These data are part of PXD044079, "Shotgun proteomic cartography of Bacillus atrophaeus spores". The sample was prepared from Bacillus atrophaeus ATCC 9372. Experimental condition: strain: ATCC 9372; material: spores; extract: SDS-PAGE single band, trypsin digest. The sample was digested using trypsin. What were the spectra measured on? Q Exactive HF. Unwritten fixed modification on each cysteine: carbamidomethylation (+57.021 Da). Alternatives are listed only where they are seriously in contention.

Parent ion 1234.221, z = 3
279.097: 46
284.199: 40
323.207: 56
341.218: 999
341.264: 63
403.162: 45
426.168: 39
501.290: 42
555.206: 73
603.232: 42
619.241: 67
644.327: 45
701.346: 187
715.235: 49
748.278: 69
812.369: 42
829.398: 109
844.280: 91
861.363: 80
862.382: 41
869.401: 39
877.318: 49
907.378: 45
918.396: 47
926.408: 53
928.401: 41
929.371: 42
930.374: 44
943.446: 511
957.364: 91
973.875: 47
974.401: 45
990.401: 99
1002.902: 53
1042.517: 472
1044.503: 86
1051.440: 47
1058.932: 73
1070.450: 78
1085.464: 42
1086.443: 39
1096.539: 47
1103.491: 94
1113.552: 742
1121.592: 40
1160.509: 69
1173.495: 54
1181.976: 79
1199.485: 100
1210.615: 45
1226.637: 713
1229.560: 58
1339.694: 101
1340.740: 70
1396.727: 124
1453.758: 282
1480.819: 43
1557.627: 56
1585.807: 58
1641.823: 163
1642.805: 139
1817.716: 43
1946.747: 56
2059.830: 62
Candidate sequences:
* YDFECEILEKDDMEELGMGGILAVNQGSSEPPK: 90%
PTMs: only the fixed ones
Calculated monoisotopic mass: 3699.6630 Da
Bond coverage: 23 of 32
Protein match: Probable cytosol aminopeptidase (pepA, A0ABN3ZFQ5)
Location: 208-240
Taxon: Bacillus atrophaeus
Residues the ladder does not order: Y1-D2, K10-D12, M13-E14, G20-I21, S28-E30, P31-K33
Fragment ions:
b2 279.097
GIL internal 284.199
y3-H2O 323.207
y3 341.218
CEI internal 403.162
b3 426.168
b4 555.206
y6 644.327
y7 701.346
b5 715.235
y8-NH3 812.369
y8 829.398
b6 844.280
y9-NH3 926.408
a7 929.371
a7 M+1 930.374
y9 943.446
b7 957.364
b15++ 973.875
y10 1042.517
b17++ 1058.932
b8 1070.450
y11-NH3 1096.539
y11 1113.552
b9 1199.485
y12 1226.637
y14 1396.727
y15 1453.758
b12 1557.627
y17 1641.823
b14 1817.716
b15 1946.747
b16 2059.830